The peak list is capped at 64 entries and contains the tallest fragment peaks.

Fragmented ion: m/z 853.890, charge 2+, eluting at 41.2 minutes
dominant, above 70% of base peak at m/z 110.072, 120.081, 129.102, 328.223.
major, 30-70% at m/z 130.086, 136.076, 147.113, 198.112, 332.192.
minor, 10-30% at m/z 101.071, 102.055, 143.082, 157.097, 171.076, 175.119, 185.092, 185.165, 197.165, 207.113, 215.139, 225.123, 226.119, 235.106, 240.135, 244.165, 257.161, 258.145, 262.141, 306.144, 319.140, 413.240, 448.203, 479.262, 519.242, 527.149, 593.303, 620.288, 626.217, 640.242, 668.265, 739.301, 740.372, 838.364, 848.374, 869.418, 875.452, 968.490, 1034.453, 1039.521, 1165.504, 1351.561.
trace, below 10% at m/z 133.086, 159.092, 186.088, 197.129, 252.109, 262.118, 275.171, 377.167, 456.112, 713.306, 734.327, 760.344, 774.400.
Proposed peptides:
#1 K[Glutaryl]LGEMWNNTAADDK [0.90]
PTMs: glutarylation on K1 | Intensity explained: 32% | Backbone bonds with an ion: 12 of 13 | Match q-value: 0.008 | Measured neutral mass: 1705.765 Da | Stretches of unproven order: K1-L2
What each peak is: imm(E) = 102.055, y1-H2O+ = 129.102, y1-NH3+ = 130.086, y1+ = 147.113, imm(W) = 159.092, a1+ = 215.139, y2+ = 262.141, a2+ = 328.223, y3+ = 377.167, b3+ = 413.240, y4+ = 448.203, y5+ = 519.242, y6+ = 620.288, y7+ = 734.327, y8+ = 848.374, y9+ = 1034.453, y10+ = 1165.504, y12+ = 1351.561

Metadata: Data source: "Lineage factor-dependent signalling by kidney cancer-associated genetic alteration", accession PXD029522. Source species: Homo sapiens. Experimental condition: material: cells; health: clear cell renal cell carcinoma; treatment: anti-PAX8 pull-down. Proteolysis: trypsin. Fragmentation was carried out by HCD, with Q Exactive as the instrument.